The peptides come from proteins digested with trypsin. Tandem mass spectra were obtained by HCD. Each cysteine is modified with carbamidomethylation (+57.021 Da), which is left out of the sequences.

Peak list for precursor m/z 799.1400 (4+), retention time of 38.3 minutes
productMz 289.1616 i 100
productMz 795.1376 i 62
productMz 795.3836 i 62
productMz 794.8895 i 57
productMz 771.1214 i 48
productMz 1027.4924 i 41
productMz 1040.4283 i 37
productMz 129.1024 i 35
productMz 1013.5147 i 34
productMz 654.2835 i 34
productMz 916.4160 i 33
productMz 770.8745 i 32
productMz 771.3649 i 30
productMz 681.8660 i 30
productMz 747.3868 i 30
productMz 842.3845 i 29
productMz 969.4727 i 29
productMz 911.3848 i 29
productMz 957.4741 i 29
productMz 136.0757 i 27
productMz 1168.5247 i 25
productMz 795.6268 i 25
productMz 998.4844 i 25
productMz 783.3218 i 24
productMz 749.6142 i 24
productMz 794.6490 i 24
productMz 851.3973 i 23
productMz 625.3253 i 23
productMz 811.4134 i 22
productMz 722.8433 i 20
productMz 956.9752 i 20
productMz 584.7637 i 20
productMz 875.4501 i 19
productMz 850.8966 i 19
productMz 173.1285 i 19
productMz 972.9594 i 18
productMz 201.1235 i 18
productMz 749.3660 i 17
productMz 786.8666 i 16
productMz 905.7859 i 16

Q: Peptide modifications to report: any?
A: Modifications to report: none.

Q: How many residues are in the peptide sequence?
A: It has 25 residues.

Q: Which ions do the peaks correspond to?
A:
m/z 289.16: y2
m/z 654.28: y5
m/z 783.32: y6
m/z 911.38: y7
m/z 1040.43: y8
m/z 1168.52: y9
m/z 584.76: y9^2
m/z 722.84: y11^2
m/z 786.87: y12^2
m/z 850.90: y13^2
m/z 916.42: y14^2
m/z 972.96: y15^2
m/z 905.79: y21^3
m/z 998.48: y23^3
m/z 1027.49: y24^3
m/z 770.87: y24^4
m/z 201.12: b2
m/z 625.33: b10^2
m/z 681.87: b11^2
m/z 747.39: b12^2
m/z 811.41: b13^2
m/z 875.45: b14^2
m/z 956.98: b15^2
m/z 1013.51: b16^2
m/z 842.38: y13-17^2
m/z 173.13: a2
m/z 794.89: parent-17^4
m/z 136.08: imm(Y)
m/z 771.12: y24^4 M+1
m/z 795.14: parent-17^4 M+1
m/z 795.38: parent-17^4 M+2
m/z 851.40: y13^2 M+1
m/z 957.47: b15^2 M+1

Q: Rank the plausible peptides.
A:
1) ISYDKKKQEELMQQYLKEQESYDNR - firm